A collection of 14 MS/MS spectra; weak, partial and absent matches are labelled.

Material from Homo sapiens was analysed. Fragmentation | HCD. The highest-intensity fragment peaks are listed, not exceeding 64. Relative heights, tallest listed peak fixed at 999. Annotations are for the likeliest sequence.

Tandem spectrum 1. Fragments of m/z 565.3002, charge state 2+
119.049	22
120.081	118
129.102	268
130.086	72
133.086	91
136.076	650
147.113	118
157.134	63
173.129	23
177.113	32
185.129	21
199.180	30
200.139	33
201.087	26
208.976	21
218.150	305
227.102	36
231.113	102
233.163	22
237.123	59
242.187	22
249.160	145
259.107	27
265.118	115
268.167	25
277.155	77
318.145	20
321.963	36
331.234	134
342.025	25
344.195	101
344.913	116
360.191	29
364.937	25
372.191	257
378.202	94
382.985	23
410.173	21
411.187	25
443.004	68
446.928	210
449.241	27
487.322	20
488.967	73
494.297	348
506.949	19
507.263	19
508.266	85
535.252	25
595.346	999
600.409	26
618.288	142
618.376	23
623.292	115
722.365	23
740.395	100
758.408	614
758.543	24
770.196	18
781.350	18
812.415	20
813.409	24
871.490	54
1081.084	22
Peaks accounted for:
120.081: imm F
129.102: y1-H2O
130.086: y1-NH3
136.076: imm Y
147.113: y1
157.134: internal IA-CO
185.129: internal IA
200.139: y2-H2O
218.150: y2
231.113: a2
237.123: internal YT-CO
249.160: internal LY-CO
259.107: b2
265.118: internal YT
277.155: internal LY
331.234: y3
344.195: a3
360.191: internal LYT-H2O
372.191: b3
378.202: internal LYT
449.241: internal TYIA
494.297: y4
507.263: a4
535.252: b4
595.346: y5
618.288: b5-H2O
740.395: y6-H2O
758.408: y6
781.350: b6-H2O
871.490: y7
Assignment: [-17.0265]-QFLYTYIAK
Conf.: 0.99
Runners-up: none found

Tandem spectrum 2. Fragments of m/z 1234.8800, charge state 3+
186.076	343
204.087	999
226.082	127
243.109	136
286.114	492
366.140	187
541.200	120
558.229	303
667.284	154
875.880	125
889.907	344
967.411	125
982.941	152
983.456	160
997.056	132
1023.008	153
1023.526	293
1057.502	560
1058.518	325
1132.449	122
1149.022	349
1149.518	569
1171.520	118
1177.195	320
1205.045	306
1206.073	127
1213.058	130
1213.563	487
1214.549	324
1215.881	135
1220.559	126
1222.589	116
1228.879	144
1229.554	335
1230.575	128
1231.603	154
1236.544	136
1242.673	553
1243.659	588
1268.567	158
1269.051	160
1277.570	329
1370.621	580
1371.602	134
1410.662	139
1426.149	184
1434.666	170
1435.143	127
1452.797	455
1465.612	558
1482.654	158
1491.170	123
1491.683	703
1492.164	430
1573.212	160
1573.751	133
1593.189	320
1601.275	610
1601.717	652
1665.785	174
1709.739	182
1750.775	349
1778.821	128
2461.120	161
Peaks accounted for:
286.114: b2
541.200: b5-NH3
558.229: b5
667.284: y5
889.907: y14++
967.411: y7
982.941: y15++
1132.449: b9-NH3
1149.022: y18++
1149.518: y18++ 13C
1213.058: y19++
1228.879: parent-H2O+++
1268.567: y20-H2O++
1269.051: y20-NH3++
1277.570: y20++
1370.621: y21++
1426.149: y22-NH3++
1434.666: y22++
1465.612: y11
1482.654: y23-H2O++
1491.683: y23++
1573.212: y24++
1593.189: y25-NH3++
1601.717: y25++
1778.821: y14
Assignment: [+43.0058]-NQSQGYNQWQ[+0.9840]QGQFWGQKPWSQHYHQGYY
Conf.: 0.55
Runners-up: [+43.0058]-NQSQGYNQWQQ[+0.9840]GQFWGQKPWSQHYHQGYY (confidence 0.25); [+43.0058]-NQSQGYNQWQQGQ[+0.9840]FWGQKPWSQHYHQGYY (confidence 0.15)
The peaks do not settle the modification site.

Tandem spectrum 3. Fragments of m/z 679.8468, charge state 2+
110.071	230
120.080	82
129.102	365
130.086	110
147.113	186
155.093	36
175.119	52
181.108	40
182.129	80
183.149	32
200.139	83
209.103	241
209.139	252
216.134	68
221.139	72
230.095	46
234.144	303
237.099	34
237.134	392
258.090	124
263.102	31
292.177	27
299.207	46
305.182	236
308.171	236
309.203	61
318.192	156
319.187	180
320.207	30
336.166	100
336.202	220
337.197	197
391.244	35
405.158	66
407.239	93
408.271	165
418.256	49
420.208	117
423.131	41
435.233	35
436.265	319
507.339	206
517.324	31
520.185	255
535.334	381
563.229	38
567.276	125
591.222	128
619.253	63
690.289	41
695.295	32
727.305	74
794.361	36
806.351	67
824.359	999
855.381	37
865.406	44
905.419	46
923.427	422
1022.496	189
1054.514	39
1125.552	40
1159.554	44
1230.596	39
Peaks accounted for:
110.071: imm H
120.080: imm F
129.102: y1-H2O
130.086: y1-NH3
147.113: y1
181.108: internal AH-CO
182.129: b2-H2O
200.139: b2
209.103: internal AH
209.139: internal HV-CO
216.134: y2-H2O
230.095: internal PC[+57.0215]-CO
234.144: y2
237.134: internal HV
258.090: internal PC[+57.0215]
263.102: internal FD
305.182: y3
308.171: internal AHV
309.203: a3
319.187: b3-H2O
336.202: internal HVV
337.197: b3
405.158: internal PC[+57.0215]F
407.239: internal AHVV
408.271: a4
418.256: b4-H2O
420.208: y4
423.131: internal C[+57.0215]FD
436.265: b4
507.339: a5
517.324: b5-H2O
520.185: internal PC[+57.0215]FD
535.334: b5
567.276: y5
591.222: internal PC[+57.0215]FDA
727.305: y6
806.351: y7-H2O
824.359: y7
905.419: y8-H2O
923.427: y8
1022.496: y9
1054.514: b9
1125.552: b10
1159.554: y10
1230.596: y11
Assignment: KAHVVPC[+57.0215]FDASK
Conf.: 0.99
Runners-up: none found

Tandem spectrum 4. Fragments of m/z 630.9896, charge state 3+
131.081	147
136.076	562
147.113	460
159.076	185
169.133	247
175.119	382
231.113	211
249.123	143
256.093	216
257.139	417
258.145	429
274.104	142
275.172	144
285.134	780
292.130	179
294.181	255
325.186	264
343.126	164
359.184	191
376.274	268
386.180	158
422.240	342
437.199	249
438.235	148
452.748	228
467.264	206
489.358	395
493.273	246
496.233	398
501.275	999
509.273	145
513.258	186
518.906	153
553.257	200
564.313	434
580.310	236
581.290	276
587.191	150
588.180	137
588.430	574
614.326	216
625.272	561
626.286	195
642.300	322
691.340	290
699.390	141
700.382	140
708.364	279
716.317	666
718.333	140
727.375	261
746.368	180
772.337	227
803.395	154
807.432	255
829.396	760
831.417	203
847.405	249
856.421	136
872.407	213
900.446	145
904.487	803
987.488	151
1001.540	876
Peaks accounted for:
136.076: imm Y
147.113: y1
231.113: internal FT-H2O
249.123: internal FT
258.145: y2-NH3
275.172: y2
292.130: internal YQ
294.181: internal PPV
325.186: internal PVQ
386.180: b6-H2O++
422.240: internal PPVQ
437.199: b7-NH3++
438.235: y3
452.748: y8++
467.264: internal PVQAA
496.233: b4-NH3
501.275: y9++
509.273: y4
513.258: b4
564.313: internal PPVQAA
580.310: y5
625.272: b5-NH3
642.300: b5
691.340: y6-NH3
708.364: y6
727.375: b13++
772.337: b6-NH3
807.432: y7
872.407: b7-H2O
904.487: y8
1001.540: y9
Assignment: [+43.0058]-HFGKEFTPPVQAAYQK
Conf.: 0.98
Runners-up: none found

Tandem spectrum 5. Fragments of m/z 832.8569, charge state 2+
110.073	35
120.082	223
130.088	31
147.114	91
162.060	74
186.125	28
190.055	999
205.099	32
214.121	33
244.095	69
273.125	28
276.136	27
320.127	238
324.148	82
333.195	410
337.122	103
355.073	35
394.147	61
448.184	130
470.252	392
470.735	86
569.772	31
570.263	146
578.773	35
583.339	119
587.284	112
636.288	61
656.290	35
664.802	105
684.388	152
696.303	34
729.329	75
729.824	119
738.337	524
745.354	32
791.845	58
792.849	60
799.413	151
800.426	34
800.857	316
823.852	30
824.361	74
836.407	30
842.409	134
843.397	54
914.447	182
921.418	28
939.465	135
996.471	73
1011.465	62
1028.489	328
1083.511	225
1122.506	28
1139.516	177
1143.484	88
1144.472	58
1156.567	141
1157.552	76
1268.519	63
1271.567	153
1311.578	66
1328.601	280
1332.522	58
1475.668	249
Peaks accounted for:
110.073: imm H
120.082: imm F
130.088: y1-NH3
147.114: y1
162.060: a1
190.055: b1
205.099: internal FG
244.095: internal DQ
273.125: b2-CH4SO
320.127: internal FGD
324.148: internal HW
333.195: y2
337.122: b2
394.147: b3
448.184: internal FGDQ
470.252: y3
569.772: y9-H2O++
570.263: y9-NH3++
578.773: y9++
583.339: y4
636.288: y10++
656.290: y11-NH3++
664.802: y11++
684.388: y5
729.329: y12-H2O++
729.824: y12-NH3++
738.337: y12++
799.413: y6
800.857: parent-CH4SO++
823.852: parent-H2O++
914.447: y7
1011.465: y8-NH3
1028.489: y8
1139.516: y9-NH3
1268.519: b11-CH4SO
1271.567: y10
1311.578: y11-NH3
1328.601: y11
1332.522: b11
1475.668: y12
Assignment: [+42.0106]-M[+15.9949]FGDQNDDTLHWK
Conf.: 0.99
Runners-up: none found

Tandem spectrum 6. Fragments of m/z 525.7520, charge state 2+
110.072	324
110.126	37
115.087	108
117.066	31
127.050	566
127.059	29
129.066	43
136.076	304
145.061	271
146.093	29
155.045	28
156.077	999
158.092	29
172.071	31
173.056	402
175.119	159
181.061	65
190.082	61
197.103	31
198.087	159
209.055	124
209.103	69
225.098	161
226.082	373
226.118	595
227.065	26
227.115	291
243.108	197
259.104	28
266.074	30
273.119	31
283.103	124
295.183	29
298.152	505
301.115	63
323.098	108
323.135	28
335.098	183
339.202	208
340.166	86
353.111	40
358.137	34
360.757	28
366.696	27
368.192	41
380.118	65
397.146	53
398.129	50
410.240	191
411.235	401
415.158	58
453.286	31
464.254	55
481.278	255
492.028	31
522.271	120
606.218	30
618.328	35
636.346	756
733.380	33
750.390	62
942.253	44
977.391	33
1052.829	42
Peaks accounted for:
110.072: imm H
145.061: a2
155.045: b2-H2O
156.077: y1
173.056: b2
209.103: y2-H2O
226.118: internal PQ
227.115: y2
243.108: internal QN
273.119: a3
283.103: b3-H2O
298.152: y3
301.115: b3
339.202: internal PQI
358.137: internal DQN
397.146: b4-H2O
398.129: b4-NH3
410.240: internal PQIA
411.235: y4
415.158: b4
481.278: internal PQIAA
522.271: y5-NH3
636.346: y6
750.390: y7
Assignment: GDQNPQIAAH
Conf.: 0.99
Runners-up: none found

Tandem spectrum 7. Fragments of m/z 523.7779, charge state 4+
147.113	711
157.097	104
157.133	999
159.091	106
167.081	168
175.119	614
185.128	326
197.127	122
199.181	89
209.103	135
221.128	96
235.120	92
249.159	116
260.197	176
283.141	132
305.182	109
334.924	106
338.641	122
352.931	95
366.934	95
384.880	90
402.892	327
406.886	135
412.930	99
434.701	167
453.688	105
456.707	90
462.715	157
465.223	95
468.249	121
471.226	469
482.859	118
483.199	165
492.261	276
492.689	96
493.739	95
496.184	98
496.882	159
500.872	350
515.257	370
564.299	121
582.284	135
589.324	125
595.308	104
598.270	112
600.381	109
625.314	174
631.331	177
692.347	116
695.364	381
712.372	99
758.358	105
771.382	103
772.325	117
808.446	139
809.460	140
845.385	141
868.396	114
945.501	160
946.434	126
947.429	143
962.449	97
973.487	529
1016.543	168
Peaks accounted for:
147.113: y1
157.133: a2
185.128: b2
305.182: y3
468.249: y4
582.284: y5
695.364: y6
808.446: y7
945.501: y8
973.487: b18++
1016.543: y9
Assignment: ALQQGHENVVAHLINYGTK
Conf.: 0.99
Runners-up: none found

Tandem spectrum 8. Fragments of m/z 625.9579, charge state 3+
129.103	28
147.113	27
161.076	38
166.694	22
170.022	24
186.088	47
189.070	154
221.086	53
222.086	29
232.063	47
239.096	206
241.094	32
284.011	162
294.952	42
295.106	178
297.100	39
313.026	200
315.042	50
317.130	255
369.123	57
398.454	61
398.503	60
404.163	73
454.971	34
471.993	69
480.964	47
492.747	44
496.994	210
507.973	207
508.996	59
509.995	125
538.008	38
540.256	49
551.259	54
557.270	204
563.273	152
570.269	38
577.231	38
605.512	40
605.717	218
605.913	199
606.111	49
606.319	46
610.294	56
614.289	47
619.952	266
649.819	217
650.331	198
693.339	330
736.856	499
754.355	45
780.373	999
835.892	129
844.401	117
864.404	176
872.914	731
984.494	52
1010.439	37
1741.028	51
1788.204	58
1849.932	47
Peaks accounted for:
129.103: y1-H2O
147.113: y1
161.076: a2
186.088: internal GQ
189.070: b2
317.130: b3
404.163: b4
492.747: y8++
563.273: y16+++
619.952: parent-H2O+++
649.819: y12++
693.339: y13++
736.856: y14++
780.373: y15++
835.892: y16-NH3++
844.401: y16++
864.404: y17-NH3++
872.914: y17++
Assignment: MGQSSSGGSIHSNLEQEK
Conf.: 0.90
Runners-up: none found

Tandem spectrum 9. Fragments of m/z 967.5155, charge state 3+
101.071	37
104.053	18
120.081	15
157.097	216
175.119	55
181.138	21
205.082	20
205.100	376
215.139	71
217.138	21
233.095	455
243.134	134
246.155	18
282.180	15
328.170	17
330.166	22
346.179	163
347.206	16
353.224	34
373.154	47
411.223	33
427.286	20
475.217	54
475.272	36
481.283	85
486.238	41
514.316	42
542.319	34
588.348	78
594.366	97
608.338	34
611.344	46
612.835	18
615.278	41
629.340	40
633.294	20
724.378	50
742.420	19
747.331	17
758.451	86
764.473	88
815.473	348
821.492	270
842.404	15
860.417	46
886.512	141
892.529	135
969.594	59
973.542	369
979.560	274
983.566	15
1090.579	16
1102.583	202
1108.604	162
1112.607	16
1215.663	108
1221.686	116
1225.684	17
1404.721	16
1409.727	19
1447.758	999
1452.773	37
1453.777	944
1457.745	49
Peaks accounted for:
101.071: imm Q
104.053: imm M
175.119: y1
205.100: internal TM-CO
215.139: internal LE-CO
233.095: internal TM
243.134: internal LE
246.155: y2
328.170: internal TML-H2O
330.166: internal LES
346.179: internal TML
347.206: y3
588.348: y5
608.338: y12++
724.378: y14++
758.451: y7
815.473: y8
886.512: y9
973.542: y10
1102.583: y11
1215.663: y12
1447.758: y14
1453.777: b14
Assignment: EGRAAMEPIVISAKTMLESAGGLIQTAR
Conf.: 0.90
Runners-up: none found

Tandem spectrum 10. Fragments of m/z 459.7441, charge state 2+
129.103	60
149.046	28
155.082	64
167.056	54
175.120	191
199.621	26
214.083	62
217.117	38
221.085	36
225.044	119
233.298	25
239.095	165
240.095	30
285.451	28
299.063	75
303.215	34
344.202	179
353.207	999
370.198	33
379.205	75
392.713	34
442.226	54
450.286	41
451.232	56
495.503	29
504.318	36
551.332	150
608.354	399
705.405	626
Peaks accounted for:
155.082: internal PG
175.120: y1
214.083: b2
303.215: y2
344.202: y6-H2O++
353.207: y6++
450.286: y3
451.232: parent-NH3++
551.332: y4
608.354: y5
705.405: y6
Assignment: [+42.0106]-GNPGTFKR
Conf.: 0.99
Runners-up: none found

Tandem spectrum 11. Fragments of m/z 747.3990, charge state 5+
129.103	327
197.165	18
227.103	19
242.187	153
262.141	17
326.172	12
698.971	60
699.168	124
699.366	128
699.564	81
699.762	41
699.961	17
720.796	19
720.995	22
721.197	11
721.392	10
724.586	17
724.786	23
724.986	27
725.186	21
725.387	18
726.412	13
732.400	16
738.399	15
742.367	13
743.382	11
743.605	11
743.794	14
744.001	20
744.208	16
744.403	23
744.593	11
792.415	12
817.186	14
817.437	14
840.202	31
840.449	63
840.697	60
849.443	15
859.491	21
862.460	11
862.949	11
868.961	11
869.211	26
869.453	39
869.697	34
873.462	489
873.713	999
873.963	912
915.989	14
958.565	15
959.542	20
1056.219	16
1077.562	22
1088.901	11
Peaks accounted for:
242.187: b2
262.141: y2
724.586: y29^5
724.786: y29^5 13C
724.986: y29^5 13C2
725.186: y29^5 13C3
743.605: parent-H2O^5
743.794: parent-NH3^5
744.001: parent-NH3^5 13C
744.208: parent-NH3^5 13C2
744.403: parent-NH3^5 13C3
1088.901: y26+++
Assignment: LKPEVVEELTRKTYFTEKEVQQWYKGFIKD selected as M+1
Conf.: 0.30
Runners-up: LKPEVVEELTRKTYFTEKEVQ[+0.9840]QWYKGFIKD (confidence 0.15); LKPEVVEELTRKTYFTEKEVQQ[+0.9840]WYKGFIKD (confidence 0.15); something else (confidence 0.40)

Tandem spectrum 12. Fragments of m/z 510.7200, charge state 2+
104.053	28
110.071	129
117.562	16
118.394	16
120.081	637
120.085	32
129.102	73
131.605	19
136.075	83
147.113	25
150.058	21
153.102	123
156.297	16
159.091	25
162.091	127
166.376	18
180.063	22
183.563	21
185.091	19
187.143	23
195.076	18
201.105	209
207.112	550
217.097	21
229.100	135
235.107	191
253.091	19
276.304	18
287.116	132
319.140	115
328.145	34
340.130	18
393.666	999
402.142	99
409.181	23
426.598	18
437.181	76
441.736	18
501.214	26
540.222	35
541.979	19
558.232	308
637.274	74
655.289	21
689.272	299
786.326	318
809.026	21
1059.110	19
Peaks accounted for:
104.053: imm M
110.071: imm H
120.081: imm F
150.058: y1
185.091: internal SP
201.105: internal PM-CO
207.112: a2
217.097: b2-H2O
229.100: internal PM
235.107: b2
253.091: internal DH
287.116: y2
393.666: y7++
402.142: y3
409.181: internal GVDH
437.181: y8++
501.214: y4
540.222: y5-H2O
558.232: y5
637.274: internal PMGVDH
689.272: y6
786.326: y7
Assignment: FSPMGVDHM
Conf.: 0.90
Runners-up: none found

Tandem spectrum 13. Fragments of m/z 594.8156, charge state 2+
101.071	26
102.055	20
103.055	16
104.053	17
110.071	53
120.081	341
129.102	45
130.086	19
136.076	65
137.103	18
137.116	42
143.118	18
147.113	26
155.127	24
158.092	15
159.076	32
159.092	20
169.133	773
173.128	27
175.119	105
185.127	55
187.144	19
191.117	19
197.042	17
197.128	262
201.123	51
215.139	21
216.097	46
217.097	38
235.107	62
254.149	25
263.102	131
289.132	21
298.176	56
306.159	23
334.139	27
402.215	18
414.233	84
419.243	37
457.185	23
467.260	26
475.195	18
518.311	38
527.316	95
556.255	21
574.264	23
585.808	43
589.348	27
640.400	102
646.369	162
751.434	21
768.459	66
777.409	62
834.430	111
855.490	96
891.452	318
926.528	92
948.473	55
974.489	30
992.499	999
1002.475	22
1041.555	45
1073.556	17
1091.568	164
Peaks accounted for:
104.053: imm M
158.092: y1-NH3
159.076: internal TG
169.133: a2
173.128: internal VT-CO
175.119: y1
197.128: b2
201.123: internal VT
216.097: internal TGG
289.132: y2-NH3
298.176: b3
306.159: y2
402.215: y3-NH3
419.243: y3
518.311: y4
585.808: parent-H2O++
589.348: y5
646.369: y6
777.409: y7
834.430: y8
891.452: y9
974.489: y10-H2O
992.499: y10
1073.556: y11-H2O
1091.568: y11
Assignment: PVTGGMGAVLMR
Conf.: 0.99
Runners-up: none found

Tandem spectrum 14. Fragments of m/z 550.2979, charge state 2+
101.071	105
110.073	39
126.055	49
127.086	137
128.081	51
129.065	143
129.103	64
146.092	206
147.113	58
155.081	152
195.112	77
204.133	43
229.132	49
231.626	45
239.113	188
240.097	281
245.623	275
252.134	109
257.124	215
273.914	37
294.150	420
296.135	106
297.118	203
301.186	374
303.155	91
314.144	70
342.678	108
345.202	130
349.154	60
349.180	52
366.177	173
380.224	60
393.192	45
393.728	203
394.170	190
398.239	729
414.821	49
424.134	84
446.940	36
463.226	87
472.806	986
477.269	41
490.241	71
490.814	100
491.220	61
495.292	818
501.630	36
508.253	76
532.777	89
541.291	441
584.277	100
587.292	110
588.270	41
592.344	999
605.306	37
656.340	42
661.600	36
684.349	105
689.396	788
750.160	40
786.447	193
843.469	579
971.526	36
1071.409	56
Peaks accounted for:
101.071: a1
127.086: internal GP-CO
129.103: y1-H2O
147.113: y1
155.081: internal GP
195.112: internal PP
204.133: y2
229.132: a2
239.113: b2-H2O
240.097: b2-NH3
252.134: internal GPP
257.124: b2
296.135: b3-H2O
297.118: b3-NH3
301.186: y3
314.144: b3
345.202: y7++
393.192: b4-H2O
393.728: y8++
394.170: b4-NH3
398.239: y4
490.241: b5-H2O
491.220: b5-NH3
495.292: y5
508.253: b5
541.291: parent-H2O++
587.292: b6-H2O
588.270: b6-NH3
592.344: y6
605.306: b6
684.349: b7-H2O
689.396: y7
786.447: y8
843.469: y9
971.526: y10
Assignment: QQGPPPPPPGK
Conf.: 0.99
Runners-up: none found